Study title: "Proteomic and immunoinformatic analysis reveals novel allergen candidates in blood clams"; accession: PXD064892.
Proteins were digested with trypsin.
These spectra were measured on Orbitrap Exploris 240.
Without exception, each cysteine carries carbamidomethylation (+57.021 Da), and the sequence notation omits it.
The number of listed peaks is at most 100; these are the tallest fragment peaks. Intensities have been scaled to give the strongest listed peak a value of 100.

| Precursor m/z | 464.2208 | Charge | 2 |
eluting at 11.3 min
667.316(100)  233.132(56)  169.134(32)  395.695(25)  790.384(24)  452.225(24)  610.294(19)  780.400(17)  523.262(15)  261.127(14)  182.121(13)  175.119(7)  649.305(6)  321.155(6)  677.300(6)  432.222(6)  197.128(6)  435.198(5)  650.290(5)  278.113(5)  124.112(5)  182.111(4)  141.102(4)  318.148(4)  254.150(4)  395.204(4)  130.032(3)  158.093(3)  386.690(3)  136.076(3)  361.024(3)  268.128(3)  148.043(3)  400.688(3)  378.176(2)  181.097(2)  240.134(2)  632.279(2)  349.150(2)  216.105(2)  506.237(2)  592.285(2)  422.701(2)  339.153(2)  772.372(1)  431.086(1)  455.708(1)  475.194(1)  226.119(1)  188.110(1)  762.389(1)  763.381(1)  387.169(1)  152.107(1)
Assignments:
175.119 y1 +R
452.225 y3 +NY
667.316 y5 +SQ
780.400 y6 +I
261.127 b2 +M(+15.99)I
158.093 y1-NH3
321.155 y2-NH3
435.198 y3-NH3
649.305 y5-H2O
650.290 y5-NH3
762.389 y6-H2O
197.128 b2-CH4SO
233.132 a2
432.222 precursor-CH4SO^2
455.708 precursor-NH3^2
278.113 internal NY
136.076 immonium Y
Likeliest peptide: M(+15.99)ISQNYR
How sure: very strong, 98%
Competing matches: nothing close
Molecular formula: C38H62N12O13S
Mass error: -1.0 ppm
Share of listed intensity explained: 57%
Bonds covered: 4 of 6
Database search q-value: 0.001